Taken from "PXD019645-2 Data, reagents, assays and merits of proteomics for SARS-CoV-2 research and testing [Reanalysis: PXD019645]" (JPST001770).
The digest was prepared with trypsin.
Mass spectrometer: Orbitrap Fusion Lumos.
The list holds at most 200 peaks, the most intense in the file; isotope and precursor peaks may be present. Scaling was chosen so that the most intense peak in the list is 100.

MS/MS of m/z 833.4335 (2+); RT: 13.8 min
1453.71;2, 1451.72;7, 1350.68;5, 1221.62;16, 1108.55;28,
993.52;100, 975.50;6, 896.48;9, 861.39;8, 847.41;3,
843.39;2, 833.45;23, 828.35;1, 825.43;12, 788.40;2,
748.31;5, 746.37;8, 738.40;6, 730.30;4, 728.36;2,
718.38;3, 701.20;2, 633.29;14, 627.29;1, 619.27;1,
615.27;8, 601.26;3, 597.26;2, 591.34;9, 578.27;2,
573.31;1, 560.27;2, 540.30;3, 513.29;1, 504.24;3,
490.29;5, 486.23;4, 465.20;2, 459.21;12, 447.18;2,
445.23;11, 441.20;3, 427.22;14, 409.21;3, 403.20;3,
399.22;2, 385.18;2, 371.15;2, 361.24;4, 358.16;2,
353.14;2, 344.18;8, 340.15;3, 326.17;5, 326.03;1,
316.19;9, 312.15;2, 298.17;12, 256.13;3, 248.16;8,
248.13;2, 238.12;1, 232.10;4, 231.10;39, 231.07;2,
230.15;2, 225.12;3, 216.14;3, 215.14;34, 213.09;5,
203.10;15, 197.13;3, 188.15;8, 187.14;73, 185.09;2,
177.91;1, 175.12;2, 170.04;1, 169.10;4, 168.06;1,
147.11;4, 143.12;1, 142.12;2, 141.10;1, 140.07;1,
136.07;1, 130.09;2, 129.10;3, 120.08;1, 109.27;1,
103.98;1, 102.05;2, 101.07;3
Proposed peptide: TITELDPASFTEITK
Match confidence: 99%
Precursor error: +0.9 ppm | Bond coverage: 13 of 14 | Observed mass: 1664.852 Da | Order not fixed by the main ion series: T1-I2
Ions assigned: {"993.52": "y9", "187.14": "a2", "231.10": "internal-TE", "215.14": "b2", "1108.55": "y10", "1221.62": "y11", "203.10": "internal-TE-CO", "427.22": "b4-H2O", "633.29": "internal-PASFTE", "825.43": "y7", "459.21": "internal-TELD", "298.17": "b3-H2O", "445.23": "b4", "316.19": "b3", "896.48": "y8", "591.34": "y5", "248.16": "y2", "344.18": "internal-ITE", "188.15": "a2 isotope", "1451.72": "y13", "738.40": "y6", "1350.68": "y12", "213.09": "internal-DP", "326.17": "internal-LDP", "490.29": "y4", "169.10": "internal-PA", "232.10": "internal-TE isotope", "361.24": "y3", "147.11": "y1", "540.30": "b5-H2O", "256.13": "internal-PAS", "197.13": "b2-H2O", "216.14": "b2 isotope", "504.24": "internal-PASFT", "129.10": "y1-H2O", "340.15": "internal-ELD-H2O", "403.20": "internal-PASF", "465.20": "internal-SFTE", "130.09": "y1-NH3", "371.15": "internal-DPAS", "185.09": "internal-DP-CO", "230.15": "y2-H2O", "358.16": "internal-ELD", "102.05": "immonium E", "141.10": "internal-PA-CO", "238.12": "internal-PAS-H2O", "120.08": "immonium F"}